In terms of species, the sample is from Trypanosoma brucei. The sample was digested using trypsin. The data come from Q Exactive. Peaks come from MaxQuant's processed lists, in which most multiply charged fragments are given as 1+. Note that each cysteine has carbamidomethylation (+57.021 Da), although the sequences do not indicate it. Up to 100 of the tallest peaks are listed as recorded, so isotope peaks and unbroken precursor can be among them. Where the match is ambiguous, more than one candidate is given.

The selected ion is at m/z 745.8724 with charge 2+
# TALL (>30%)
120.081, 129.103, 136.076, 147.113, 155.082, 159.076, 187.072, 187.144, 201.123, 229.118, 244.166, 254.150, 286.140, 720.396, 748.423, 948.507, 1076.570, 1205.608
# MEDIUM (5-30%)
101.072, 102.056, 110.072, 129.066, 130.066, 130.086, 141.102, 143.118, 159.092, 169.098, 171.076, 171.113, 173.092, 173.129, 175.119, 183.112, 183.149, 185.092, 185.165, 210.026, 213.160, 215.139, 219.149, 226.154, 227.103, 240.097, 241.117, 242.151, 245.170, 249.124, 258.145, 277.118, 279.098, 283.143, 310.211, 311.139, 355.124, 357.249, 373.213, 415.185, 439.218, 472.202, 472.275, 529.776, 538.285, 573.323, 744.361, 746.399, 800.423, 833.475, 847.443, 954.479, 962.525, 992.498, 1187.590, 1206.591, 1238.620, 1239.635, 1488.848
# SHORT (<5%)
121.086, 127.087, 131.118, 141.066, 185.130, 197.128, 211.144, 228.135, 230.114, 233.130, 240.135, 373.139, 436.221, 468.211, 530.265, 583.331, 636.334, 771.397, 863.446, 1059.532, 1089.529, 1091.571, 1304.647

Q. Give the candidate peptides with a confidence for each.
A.
* DAVEQDIFTDLPK, 0.99

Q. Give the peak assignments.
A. 101.072 (imm. Q) | 102.056 (imm. E) | 120.081 (imm. F) | 121.086 (imm. F 13C) | 129.103 (y1-H2O) | 130.086 (y1-NH3) | 147.113 (y1) | 159.076 (a2) | 187.072 (b2) | 226.154 (y2-H2O) | 244.166 (y2) | 245.170 (y2 13C) | 258.145 (a3) | 286.140 (b3) | 355.124 (int(EQD-H2O)) | 357.249 (y3) | 373.139 (int(EQD)) | 415.185 (b4) | 472.202 (int(VEQD)) | 472.275 (y4) | 529.776 (y9-H2O^2+) | 530.265 (y9-NH3^2+) | 573.323 (y5) | 720.396 (y6) | 833.475 (y7) | 948.507 (y8) | 1059.532 (y9-NH3) | 1076.570 (y9) | 1187.590 (y10-H2O) | 1205.608 (y10)